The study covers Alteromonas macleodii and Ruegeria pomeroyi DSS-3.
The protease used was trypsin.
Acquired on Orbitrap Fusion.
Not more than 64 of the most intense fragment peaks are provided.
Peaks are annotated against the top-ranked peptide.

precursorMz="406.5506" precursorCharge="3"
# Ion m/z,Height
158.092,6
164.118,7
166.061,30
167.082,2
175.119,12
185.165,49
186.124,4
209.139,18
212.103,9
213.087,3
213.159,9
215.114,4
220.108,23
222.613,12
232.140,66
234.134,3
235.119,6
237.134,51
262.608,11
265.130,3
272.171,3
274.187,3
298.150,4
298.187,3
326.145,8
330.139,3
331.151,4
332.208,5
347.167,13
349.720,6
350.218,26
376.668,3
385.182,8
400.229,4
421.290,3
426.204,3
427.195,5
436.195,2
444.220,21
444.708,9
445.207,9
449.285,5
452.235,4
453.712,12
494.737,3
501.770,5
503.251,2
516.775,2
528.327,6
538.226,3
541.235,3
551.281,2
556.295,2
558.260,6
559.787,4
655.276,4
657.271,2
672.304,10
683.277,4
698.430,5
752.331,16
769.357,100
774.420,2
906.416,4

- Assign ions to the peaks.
  y1-NH3 = 158.092, y1 = 175.119, a2 = 185.165, int(VH-CO) = 209.139, int(PN) = 212.103, int(PD) = 213.087, b2 = 213.159, y2-NH3 = 215.114, y4^2+ = 222.613, y2 = 232.140, int(HP) = 235.119, int(VH) = 237.134, int(PNN) = 326.145, y3-NH3 = 330.139, y3 = 347.167, int(IVH) = 350.218, y7-NH3^2+ = 376.668, y7^2+ = 385.182, a4 = 421.290, y4-H2O = 426.204, y4-NH3 = 427.195, y4 = 444.220, y8-H2O^2+ = 444.708, y8-H2O^2+ iso1 = 445.207, b4 = 449.285, y8^2+ = 453.712, y9-NH3^2+ = 494.737, y9^2+ = 503.251, b5-H2O = 528.327, int(PNNPD) = 538.226, y5-NH3 = 541.235, y5 = 558.260, y10^2+ = 559.787, y6-NH3 = 655.276, y6 = 672.304, y7-NH3 = 752.331, y7 = 769.357, b7 = 774.420, y8 = 906.416

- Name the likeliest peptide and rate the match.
  VIVHPNNPDGR
Estimated confidence: very high, 99%

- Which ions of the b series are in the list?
  b2, b4 and b7.

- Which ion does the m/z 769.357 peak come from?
  Assignment for m/z 769.357: y7, i.e. the last 7 residues (PNNPDGR), charge 1+.